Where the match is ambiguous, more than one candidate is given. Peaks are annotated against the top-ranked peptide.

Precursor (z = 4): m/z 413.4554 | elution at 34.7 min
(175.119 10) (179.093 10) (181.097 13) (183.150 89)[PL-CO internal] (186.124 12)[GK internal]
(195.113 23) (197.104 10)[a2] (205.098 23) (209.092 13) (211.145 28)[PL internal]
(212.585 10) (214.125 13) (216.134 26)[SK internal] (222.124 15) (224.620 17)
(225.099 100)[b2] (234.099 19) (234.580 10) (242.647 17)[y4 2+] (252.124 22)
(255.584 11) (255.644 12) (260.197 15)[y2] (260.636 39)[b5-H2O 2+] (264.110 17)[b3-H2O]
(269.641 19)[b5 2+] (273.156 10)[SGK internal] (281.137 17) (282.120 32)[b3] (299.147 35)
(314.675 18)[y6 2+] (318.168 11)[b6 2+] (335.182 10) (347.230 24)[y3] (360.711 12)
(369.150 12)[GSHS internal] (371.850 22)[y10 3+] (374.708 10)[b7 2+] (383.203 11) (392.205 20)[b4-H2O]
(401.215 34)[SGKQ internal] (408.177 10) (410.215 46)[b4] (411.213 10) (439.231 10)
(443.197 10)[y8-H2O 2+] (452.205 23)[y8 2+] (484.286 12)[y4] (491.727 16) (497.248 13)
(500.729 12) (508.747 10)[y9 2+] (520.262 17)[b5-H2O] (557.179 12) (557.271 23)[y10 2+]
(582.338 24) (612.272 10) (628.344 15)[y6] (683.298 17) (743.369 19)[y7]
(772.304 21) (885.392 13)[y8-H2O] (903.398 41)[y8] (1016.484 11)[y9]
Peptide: HSGKQPLC(+57.02)DGSHSKL
How sure: very high
PTMs: carbamidomethylation on C8
Elemental formula: C68H111N23O23S
Intensity explained: 64%
Backbone bonds with an ion: 11 of 14
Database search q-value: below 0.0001

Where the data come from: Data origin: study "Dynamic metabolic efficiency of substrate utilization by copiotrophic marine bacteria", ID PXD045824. The study covers Alteromonas macleodii and Ruegeria pomeroyi DSS-3. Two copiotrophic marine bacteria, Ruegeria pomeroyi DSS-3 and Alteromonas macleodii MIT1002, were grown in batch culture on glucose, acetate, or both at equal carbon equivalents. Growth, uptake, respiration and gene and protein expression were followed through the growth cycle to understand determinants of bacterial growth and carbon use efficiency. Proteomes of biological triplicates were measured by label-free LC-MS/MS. Proteolysis was carried out with trypsin. The measurements were made on Orbitrap Fusion.